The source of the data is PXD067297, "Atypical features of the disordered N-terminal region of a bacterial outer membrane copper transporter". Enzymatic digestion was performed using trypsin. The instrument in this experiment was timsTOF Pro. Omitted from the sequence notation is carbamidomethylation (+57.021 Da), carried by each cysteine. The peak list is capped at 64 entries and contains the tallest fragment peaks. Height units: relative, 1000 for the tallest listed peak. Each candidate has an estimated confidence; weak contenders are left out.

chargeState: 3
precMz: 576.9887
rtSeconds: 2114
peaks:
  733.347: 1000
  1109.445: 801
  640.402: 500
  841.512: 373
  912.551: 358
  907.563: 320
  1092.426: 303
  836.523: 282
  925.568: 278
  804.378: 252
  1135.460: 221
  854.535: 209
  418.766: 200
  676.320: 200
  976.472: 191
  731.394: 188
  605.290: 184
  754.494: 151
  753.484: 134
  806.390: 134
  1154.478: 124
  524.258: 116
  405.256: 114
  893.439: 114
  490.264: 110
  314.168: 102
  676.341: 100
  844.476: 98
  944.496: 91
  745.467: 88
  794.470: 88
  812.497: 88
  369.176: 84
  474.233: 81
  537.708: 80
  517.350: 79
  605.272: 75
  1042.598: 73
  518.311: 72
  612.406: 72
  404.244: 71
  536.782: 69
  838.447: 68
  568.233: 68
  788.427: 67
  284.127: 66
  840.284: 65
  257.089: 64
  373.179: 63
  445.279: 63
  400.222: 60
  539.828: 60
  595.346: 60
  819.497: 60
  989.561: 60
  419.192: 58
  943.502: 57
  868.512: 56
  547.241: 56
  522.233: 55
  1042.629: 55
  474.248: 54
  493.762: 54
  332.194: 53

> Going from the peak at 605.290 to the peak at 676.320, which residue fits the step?
The gap amounts to 71.030; the matching residue is alanine (A) at residue mass 71.037.

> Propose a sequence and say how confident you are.
KLLN[Deamidated]GLLTAAGADSAGQK (0.90)

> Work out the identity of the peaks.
{"332.194": "y3", "418.766": "b8-H2O²⁺", "490.264": "y5", "518.311": "b11-H2O²⁺", "605.290": "y6", "612.406": "a6", "640.402": "b6", "676.320": "y7", "733.347": "y8", "753.484": "b7", "804.378": "y9", "836.523": "b8-H2O", "854.535": "b8", "907.563": "b9-H2O", "925.568": "b9", "976.472": "y11"}